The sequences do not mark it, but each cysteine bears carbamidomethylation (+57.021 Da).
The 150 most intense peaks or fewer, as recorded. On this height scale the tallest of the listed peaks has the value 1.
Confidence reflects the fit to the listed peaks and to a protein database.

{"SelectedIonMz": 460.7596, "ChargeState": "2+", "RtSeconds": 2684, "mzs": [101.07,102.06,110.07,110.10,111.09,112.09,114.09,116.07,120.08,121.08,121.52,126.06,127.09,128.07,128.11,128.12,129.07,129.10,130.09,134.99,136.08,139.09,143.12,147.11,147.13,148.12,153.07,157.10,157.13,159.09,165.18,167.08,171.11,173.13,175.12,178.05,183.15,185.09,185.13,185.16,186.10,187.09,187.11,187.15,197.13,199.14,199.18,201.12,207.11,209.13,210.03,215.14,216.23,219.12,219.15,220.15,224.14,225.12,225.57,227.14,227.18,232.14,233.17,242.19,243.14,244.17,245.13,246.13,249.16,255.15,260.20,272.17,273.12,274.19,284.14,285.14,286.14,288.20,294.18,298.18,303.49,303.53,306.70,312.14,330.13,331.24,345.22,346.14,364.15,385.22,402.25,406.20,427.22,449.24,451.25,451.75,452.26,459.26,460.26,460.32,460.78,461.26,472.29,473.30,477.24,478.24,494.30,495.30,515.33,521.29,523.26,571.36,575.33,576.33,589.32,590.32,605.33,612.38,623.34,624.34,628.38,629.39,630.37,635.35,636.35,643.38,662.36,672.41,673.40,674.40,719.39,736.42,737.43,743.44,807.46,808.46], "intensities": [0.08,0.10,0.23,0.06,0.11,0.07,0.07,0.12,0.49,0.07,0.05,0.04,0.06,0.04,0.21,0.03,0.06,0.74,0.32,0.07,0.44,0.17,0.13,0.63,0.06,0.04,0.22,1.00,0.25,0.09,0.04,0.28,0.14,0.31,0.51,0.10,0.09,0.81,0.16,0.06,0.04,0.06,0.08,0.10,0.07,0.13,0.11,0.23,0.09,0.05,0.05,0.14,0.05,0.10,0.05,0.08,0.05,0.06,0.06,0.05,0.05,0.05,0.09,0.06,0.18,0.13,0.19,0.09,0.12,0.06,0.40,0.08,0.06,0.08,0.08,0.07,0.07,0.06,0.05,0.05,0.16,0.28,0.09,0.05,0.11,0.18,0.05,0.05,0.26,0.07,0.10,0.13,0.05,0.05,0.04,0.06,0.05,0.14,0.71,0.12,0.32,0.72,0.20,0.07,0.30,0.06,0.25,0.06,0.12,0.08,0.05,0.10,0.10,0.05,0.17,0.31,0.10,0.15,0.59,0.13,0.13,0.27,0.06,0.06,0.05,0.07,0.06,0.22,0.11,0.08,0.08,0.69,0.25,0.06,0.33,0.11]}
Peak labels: 157.10 is a2, 185.09 is b2, 129.10 is y1-18, 736.42 is y6, 147.11 is y1, 623.34 is y5, 136.08 is Y immonium, 260.20 is y2, 807.46 is y7, 130.09 is y1-17, 477.24 is internal AIEY, 167.08 is b2-18, 364.15 is internal EYA, 737.43 is y6 M+1, 494.30 is y4, 331.24 is y3, 406.20 is internal IEY, 624.34 is y5 M+1, 102.06 is E immonium, 605.33 is y5-18, 242.19 is y2-18, 451.75 is precursor-18(2+), 478.24 is internal AIEY M+1, 495.30 is y4 M+1, 427.22 is b4, 298.18 is b3, 452.26 is precursor-18(2+) M+1, 346.14 is internal EYA-18, 148.12 is y1 M+1, 186.10 is b2 M+1
Peptide candidates:
1. (+42.01)-AAIEYAIK (high)
PTMs: acetylation on the N-terminus; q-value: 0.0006; Order not fixed by the main ion series: none

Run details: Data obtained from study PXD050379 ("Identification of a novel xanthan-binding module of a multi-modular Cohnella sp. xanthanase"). The sample analysed here came from Cohnella sp. Sample details: strain: 56 VKM B-36720; genome: JAZDQE000000000; material: culture supernatant (secretome); extract: in-gel tryptic digest. Enzyme: trypsin. Tandem mass spectra were obtained on Q Exactive HF by means of HCD fragmentation.